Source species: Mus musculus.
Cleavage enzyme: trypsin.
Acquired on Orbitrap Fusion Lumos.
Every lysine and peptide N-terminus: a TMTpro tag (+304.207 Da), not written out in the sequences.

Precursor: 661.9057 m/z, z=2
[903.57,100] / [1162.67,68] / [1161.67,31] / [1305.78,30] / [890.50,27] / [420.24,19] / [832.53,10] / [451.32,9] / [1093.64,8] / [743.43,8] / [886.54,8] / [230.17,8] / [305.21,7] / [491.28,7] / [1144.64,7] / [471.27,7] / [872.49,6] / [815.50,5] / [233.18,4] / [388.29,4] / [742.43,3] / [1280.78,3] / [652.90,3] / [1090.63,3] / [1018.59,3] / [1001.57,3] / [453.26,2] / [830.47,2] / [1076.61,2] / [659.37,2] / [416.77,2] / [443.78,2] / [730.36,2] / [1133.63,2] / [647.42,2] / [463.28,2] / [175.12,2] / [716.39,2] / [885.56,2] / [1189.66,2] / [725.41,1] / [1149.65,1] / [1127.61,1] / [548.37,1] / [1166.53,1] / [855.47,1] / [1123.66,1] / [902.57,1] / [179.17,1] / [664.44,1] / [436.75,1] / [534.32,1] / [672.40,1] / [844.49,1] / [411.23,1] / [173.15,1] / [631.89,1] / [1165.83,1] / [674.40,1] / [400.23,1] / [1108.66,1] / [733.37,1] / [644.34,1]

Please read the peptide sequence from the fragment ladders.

From precursor m/z 661.9057 and charge 2+, the neutral mass comes to 1321.797 Da.

Start at 19.018 (water plus a proton) and follow the y series from the C-terminus:
y1 451.32: +432.30 = K(+304.21)
y3 664.44: +213.12 = possibly G + R, or N + V
y5 832.53: +168.09 = possibly A + P
y6 903.57: +71.04 = A
Step from the final y ion to the whole peptide (MH+): 419.23 = D with the terminal +304.21

We read the b series from the N-terminus, starting from a proton (1.007):
b1 420.24: +419.23 = D with the terminal +304.21
b2 491.28: +71.04 = A
b4 659.37: +168.09 = possibly A + P
b5 716.39: +57.02 = G
b6 872.49: +156.10 = R
MH+ less water exceeds the last b ion by 432.30, corresponding to K(+304.21)

So far the sequence reads DA<168.09>GRK, with masses in place of the unread parts.

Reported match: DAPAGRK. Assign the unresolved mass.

The gap of 168.09 is PA, calculated 168.090.
Peptide mass: 1321.796 Da (calculated).

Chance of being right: 0.90
Fragment assignments: 451.32 [y1]; 664.44 [y3]; 832.53 [y5]; 416.77 [y5^2]; 903.57 [y6]; 420.24 [b1]; 491.28 [b2]; 659.37 [b4]; 716.39 [b5]; 872.49 [b6]; 436.75 [b6^2]; 647.42 [y3-17]; 815.50 [y5-17]; 886.54 [y6-17]; 443.78 [y6-17^2]; 855.47 [b6-17]; 463.28 [a2]; 844.49 [a6]; 652.90 [parent-18^2]; 305.21 [cleaved tag]